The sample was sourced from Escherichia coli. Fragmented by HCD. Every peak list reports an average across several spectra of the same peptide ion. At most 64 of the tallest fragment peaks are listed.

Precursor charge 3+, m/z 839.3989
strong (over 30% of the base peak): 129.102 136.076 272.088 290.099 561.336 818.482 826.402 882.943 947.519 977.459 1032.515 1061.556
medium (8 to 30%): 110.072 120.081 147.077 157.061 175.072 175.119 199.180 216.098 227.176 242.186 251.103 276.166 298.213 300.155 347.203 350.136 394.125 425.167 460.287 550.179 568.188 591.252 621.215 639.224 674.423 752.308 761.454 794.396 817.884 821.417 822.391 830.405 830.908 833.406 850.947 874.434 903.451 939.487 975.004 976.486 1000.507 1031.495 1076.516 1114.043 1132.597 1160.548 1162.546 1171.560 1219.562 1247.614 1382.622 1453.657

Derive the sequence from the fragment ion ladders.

The neutral mass is 2515.175 Da for the 3+ precursor at m/z 839.3989.

y series read C-terminus first; origin at water plus a proton (19.018):
y1 175.119: +156.101 = R
y2 276.166: +101.047 = T
y3 347.203: +71.037 = A
y4 460.287: +113.084 = L/I
y5 561.336: +101.049 = T
y6 674.423: +113.087 = L/I
y7 761.454: +87.031 = S
y8 818.482: +57.028 = G
y9 947.519: +129.037 = E
y10 1061.556: +114.037 = N
y11 1132.597: +71.041 = A
y12 1247.614: +115.017 = D
How far from the last y ion to MH+? 1268.57 = a stretch that the mass alone does not identify

b series, N-terminal residue first, counted from a proton (1.007):
b2 175.072: +174.065 = a gap that fits A + C, or S + S (order open)
b3 290.099: +115.027 = D
b5 568.188: +278.089 = a gap that fits D + Y, or F + M, or M + M(+15.99) (order open)
b6 639.224: +71.036 = A
b7 752.308: +113.084 = L/I

Across the two ladders, b 752.308 to the complement of y 1247.614: 517.27 = a stretch that the mass alone does not identify

What the steps support is {174.065}D{278.089}AL{517.27}DANEGSLTLATR; they leave the rest open. I and L are not distinguished.

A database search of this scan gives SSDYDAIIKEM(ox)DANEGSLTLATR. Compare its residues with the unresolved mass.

174.065 = SS (calculated 174.064)
278.089 = YD (calculated 278.090)
517.27 = IKEM(ox) (calculated 517.257)
The peptide's calculated mass is 2515.175 Da.

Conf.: high
Ion assignments: 175.119: y1+ +R, 276.166: y2+ +T, 347.203: y3+ +A, 460.287: y4+ +L, 561.336: y5+ +T, 674.423: y6+ +L, 761.454: y7+ +S, 818.482: y8+ +G, 947.519: y9+ +E, 1061.556: y10+ +N, 1132.597: y11+ +A, 1247.614: y12+ +D, 826.402: y15++ +KEM(ox), 882.943: y16++ +I, 939.487: y17++ +I, 975.004: y18++ +A, 1032.515: y19++ +D, 1114.043: y20++ +Y, 175.072: b2+ +SS, 290.099: b3+ +D, 568.188: b5+ +YD, 639.224: b6+ +A, 752.308: b7+ +I, 794.396: y15-CH4SO++, 817.884: y15-NH3++, 850.947: y16-CH4SO++, 874.434: y16-NH3++, 1000.507: y19-CH4SO++, 157.061: b2-H2O+, 272.088: b3-H2O+, 550.179: b5-H2O+, 621.215: b6-H2O+, 1162.546: b22-H2O++, 147.077: a2+, 833.406: prec-H2O+++, 199.180: int II-CO, 227.176: int II, 242.186: int IK, 298.213: int AII, 300.155: int DAI, 350.136: int YDA, 394.125: int DYD, 136.076: Y immonium